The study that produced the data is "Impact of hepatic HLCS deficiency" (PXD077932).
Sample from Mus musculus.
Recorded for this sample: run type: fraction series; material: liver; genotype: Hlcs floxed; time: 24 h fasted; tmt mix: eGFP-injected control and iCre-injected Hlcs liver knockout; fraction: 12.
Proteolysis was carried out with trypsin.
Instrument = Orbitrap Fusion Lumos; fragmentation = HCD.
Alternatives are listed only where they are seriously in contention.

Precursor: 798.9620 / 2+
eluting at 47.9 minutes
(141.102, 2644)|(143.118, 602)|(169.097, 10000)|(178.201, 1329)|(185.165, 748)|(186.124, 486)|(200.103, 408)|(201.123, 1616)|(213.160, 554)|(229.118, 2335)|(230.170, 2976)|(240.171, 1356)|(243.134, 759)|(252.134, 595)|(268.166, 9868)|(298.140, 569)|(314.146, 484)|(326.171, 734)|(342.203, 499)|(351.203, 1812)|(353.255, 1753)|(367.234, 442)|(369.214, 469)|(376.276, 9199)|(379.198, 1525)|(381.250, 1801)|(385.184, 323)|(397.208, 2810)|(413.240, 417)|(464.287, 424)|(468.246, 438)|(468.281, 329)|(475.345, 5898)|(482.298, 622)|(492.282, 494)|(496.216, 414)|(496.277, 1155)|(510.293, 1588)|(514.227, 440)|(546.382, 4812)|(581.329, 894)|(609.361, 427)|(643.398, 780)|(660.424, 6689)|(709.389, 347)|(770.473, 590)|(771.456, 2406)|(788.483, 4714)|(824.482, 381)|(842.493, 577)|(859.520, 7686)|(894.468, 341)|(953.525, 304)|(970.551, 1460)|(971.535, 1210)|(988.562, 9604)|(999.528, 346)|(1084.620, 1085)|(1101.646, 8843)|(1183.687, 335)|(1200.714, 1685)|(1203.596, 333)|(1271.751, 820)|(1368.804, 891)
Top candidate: VEPAVIEAQNAVK[TMT6plex] (secure, 99%)
Modified residues: a TMT 6/10/11-plex tag on K13 | Precursor mass error: +0.6 ppm | Explained intensity: 89% | Bonds covered: 11 of 12 | Protein's organism: Mus musculus
Interpreted peaks:
141.102  internal-PA-CO
169.097  internal-PA
185.165  internal-VI-CO
200.103  internal-AQ
201.123  a2
213.160  internal-VI
229.118  b2
230.170  cleaved tag
243.134  internal-IE
268.166  internal-PAV
298.140  internal-EPA
314.146  internal-AQN
326.171  b3
342.203  internal-VIE
369.214  a4
376.276  y1
379.198  b4-H2O
381.250  internal-PAVI
385.184  internal-AQNA
397.208  b4
413.240  internal-AVIE
468.281  a5
475.345  y2
496.277  b5
510.293  internal-PAVIE
546.382  y3
581.329  internal-PAVIEA
609.361  b6
643.398  y4-NH3
660.424  y4
771.456  y5-NH3
788.483  y5
842.493  y6-NH3
859.520  y6
970.551  y7-H2O
971.535  y7-NH3
988.562  y7
1084.620  y8-NH3
1101.646  y8
1183.687  y9-NH3
1200.714  y9
1271.751  y10
1368.804  y11